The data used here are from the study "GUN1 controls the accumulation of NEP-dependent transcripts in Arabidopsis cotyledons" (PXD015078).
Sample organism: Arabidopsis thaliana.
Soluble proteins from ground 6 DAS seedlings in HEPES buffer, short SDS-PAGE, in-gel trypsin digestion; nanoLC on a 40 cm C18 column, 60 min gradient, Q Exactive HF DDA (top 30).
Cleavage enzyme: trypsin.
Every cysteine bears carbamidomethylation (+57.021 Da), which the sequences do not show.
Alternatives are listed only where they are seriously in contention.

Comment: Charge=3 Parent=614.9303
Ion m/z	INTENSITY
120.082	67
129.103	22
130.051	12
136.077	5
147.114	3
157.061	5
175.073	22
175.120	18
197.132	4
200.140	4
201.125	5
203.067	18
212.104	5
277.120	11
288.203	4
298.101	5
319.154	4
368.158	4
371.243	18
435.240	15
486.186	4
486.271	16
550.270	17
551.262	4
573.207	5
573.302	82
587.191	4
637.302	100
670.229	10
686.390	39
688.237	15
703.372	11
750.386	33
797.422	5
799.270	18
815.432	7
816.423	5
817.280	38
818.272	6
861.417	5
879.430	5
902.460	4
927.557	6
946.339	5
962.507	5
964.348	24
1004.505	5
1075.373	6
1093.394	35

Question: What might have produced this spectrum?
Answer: DSSCHTEFEISDM(ox)LR
Assignment confidence: high

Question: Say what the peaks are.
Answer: 120.082: immonium F, 175.073: a2, 175.120: y1, 201.125: IS internal, 203.067: b2, 277.120: EF internal, 288.203: y2, 298.101: CH internal, 319.154: y5++, 368.158: HTE internal, 371.243: y3-CH4SO, 435.240: y3, 486.271: y4-CH4SO, 550.270: y4, 573.302: y5-CH4SO, 587.191: b5, 637.302: y5, 670.229: b6-H2O, 686.390: y6-CH4SO, 688.237: b6, 750.386: y6, 799.270: b7-H2O, 815.432: y7-CH4SO, 817.280: b7, 861.417: y7-H2O, 879.430: y7, 946.339: b8-H2O, 964.348: b8, 1075.373: b9-H2O, 1093.394: b9

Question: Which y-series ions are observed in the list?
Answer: y1, y2, y3, y4, y5, y6 and y7.

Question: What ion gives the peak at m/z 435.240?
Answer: m/z 435.240 represents y3, namely the last 3 residues (MLR), charge 1+.

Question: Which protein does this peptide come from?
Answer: Glutamate decarboxylase 1 (GAD1, Q42521), residues 382 to 396 (shared; other genes: 2).

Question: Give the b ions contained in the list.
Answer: b2, b5, b6, b7, b8 and b9.